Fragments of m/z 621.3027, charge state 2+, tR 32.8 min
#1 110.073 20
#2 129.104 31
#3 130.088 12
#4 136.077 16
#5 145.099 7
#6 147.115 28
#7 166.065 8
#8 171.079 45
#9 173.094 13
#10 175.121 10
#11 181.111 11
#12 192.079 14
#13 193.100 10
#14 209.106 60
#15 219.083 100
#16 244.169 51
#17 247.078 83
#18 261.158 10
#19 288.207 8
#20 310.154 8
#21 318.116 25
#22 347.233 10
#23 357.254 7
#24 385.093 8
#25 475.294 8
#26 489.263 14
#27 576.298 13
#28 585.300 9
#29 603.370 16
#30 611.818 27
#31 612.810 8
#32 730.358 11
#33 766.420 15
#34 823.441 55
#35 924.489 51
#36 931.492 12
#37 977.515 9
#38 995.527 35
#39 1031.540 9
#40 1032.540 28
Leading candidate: DMATGYQQTVK, very high
Modifications: none; Error: +12.1 ppm; Matched intensity: 56%; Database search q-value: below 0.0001; Protein: Histidine--tRNA ligase (hisS, A0A9Q3XUP9); Protein's organism: Leuconostoc gasicomitatum; Residues the ladder does not order: D1-M2, Y6-Q7, T9-V10
Marked peaks:
147.115: y1
347.233: y3
475.294: y4
766.420: y6
823.441: y7
924.489: y8
995.527: y9
247.078: b2
318.116: b3
129.104: y1-18
130.088: y1-17
977.515: y9-18
489.263: y9-18(2+)
219.083: a2
145.099: int(AT-28)
173.094: int(AT)
136.077: imm. Y

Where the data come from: Sample conditions: material: bacterial cells; medium: meat simulation medium; time: exponential growth phase. Proteins were proteolysed with trypsin. Precursors were fragmented using HCD; instrument: Q Exactive HF-X.